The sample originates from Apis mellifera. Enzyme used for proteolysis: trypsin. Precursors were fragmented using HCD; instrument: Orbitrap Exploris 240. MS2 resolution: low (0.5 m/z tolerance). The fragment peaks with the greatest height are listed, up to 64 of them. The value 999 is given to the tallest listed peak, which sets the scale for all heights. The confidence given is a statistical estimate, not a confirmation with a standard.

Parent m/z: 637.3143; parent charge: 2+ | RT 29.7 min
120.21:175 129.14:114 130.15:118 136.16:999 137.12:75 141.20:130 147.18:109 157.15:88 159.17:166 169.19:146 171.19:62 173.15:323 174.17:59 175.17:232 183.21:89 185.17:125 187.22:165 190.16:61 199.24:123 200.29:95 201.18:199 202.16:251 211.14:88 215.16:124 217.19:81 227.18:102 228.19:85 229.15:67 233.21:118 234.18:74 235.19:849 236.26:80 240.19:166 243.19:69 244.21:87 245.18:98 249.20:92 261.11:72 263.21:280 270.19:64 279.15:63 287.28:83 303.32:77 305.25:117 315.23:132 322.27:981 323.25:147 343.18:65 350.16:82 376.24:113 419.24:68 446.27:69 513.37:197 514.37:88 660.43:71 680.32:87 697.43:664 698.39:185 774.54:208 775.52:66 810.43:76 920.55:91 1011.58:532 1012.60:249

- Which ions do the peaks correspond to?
  175.17 → y1 +R
697.43 → y5
810.43 → y6 +I
1011.58 → y8 +SN
263.21 → b2 +YV
350.16 → b3 +S
157.15 → y1-H2O
305.25 → y2-NH3
419.24 → y3-H2O
680.32 → y5-NH3
245.18 → b2-H2O
446.27 → b4-H2O
235.19 → a2
322.27 → y2 or a3
120.21 → imm. F
698.39 → y5 M+1
1012.60 → y8 M+1

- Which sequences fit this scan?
  - YVSNIPYDFR (0.99)